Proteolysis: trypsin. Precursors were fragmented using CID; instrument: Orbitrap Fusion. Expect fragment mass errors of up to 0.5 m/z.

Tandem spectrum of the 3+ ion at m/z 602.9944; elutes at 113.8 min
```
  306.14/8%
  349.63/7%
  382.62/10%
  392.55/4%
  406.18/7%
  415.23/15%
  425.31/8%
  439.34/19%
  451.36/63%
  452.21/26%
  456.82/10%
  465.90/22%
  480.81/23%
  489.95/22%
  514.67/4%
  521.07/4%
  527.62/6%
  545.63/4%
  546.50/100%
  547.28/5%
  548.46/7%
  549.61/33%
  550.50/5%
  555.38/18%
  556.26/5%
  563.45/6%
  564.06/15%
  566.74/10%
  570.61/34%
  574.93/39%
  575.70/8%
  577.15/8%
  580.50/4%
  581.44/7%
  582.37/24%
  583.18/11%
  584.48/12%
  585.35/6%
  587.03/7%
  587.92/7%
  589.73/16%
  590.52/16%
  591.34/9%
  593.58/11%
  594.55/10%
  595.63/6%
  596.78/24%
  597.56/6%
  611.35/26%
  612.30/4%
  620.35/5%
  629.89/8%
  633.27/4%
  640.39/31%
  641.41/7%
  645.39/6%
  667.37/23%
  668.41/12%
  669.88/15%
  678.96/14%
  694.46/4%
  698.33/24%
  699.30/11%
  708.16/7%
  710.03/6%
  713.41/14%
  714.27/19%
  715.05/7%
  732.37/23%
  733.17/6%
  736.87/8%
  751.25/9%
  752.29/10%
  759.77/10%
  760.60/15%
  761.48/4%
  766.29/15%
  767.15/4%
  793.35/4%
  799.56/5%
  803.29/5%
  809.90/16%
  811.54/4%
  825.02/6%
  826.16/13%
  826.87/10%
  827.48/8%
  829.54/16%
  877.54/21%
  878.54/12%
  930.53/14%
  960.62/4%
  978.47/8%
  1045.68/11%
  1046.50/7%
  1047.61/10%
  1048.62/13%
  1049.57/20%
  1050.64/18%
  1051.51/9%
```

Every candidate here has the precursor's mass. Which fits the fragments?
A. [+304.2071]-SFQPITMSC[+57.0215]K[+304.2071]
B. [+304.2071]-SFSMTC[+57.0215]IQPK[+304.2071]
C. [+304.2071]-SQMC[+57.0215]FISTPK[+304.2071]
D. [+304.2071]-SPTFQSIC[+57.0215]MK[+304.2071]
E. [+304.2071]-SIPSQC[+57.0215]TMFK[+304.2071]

Best fit: A

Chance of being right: 99%
Peak labels: 451.36 y(1), 611.35 y(2), 698.33 y(3), 829.54 y(4), 415.23 y(4)^2+, 930.53 y(5), 465.90 y(5)^2+, 570.61 y(7)^2+, 667.37 b(3), 877.54 b(5), 439.34 b(5)^2+, 978.47 b(6), 489.95 b(6)^2+, 555.38 b(7)^2+, 678.96 b(9)^2+, 480.81 b(6)-H2O^2+, 546.50 b(7)-H2O^2+, 669.88 b(9)-H2O^2+, 452.21 y(1) iso1, 612.30 y(2) iso1, 668.41 b(3) iso1, 699.30 y(3) iso1, 878.54 b(5) iso1